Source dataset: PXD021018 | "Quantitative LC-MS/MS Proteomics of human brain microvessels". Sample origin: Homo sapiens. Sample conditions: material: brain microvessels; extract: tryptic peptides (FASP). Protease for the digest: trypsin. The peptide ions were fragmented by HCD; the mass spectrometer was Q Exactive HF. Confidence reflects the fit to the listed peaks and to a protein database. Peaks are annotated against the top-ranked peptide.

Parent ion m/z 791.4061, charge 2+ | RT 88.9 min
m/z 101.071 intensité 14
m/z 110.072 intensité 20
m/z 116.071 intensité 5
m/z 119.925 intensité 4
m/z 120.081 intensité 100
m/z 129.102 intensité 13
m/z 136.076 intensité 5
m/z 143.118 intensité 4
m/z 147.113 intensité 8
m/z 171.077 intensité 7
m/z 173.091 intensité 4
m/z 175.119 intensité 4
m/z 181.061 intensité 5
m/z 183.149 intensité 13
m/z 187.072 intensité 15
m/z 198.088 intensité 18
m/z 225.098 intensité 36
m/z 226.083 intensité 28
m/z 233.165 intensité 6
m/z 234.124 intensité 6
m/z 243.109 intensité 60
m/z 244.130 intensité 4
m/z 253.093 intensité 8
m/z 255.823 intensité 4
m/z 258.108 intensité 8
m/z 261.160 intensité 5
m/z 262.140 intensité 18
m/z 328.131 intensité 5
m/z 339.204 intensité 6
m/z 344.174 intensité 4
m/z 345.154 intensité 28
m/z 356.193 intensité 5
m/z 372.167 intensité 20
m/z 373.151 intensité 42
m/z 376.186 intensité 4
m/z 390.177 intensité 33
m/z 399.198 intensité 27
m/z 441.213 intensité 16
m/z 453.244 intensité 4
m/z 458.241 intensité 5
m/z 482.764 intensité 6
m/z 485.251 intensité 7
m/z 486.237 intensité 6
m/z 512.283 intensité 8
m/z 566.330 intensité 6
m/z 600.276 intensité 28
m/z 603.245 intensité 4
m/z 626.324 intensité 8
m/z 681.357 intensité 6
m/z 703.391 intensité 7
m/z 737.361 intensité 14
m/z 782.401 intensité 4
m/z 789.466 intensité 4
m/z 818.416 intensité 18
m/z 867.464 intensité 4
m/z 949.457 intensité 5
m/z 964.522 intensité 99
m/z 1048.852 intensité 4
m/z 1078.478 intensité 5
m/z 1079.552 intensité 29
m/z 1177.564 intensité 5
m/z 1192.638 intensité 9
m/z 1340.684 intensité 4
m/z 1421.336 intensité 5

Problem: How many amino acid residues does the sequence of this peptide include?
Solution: 13 residues long.

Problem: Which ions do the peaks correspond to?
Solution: 147.113: y1 +K; 262.140: y2 +D; 399.198: y3 +H; 512.283: y4 +L; 626.324: y5 +N; 867.464: y7 +LQ; 964.522: y8 +P; 482.764: y8++; 1079.552: y9 +D; 1192.638: y10 +I; 243.109: b2 +QN; 390.177: b3 +F; 129.102: y1-H2O; 244.130: y2-H2O; 737.361: y6-NH3; 225.098: b2-H2O; 226.083: b2-NH3; 372.167: b3-H2O; 373.151: b3-NH3; 485.251: b4-H2O; 486.237: b4-NH3; 600.276: b5-H2O; 101.071: a1; 782.401: parent-H2O++; 233.165: int(FI-CO); 253.093: int(HD); 261.160: int(FI); 339.204: int(PLQ); 356.193: int(LQN); 376.186: int(FID); 453.244: int(PLQN); 566.330: int(PLQNL); 703.391: int(PLQNLH); 110.072: immonium H; 120.081: immonium F

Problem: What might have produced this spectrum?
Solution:
1. QNFIDPLQNLHDK (near certain)

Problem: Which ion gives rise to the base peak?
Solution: It is immonium F at m/z 120.081: the immonium ion of phenylalanine.

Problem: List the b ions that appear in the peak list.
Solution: b2 and b3.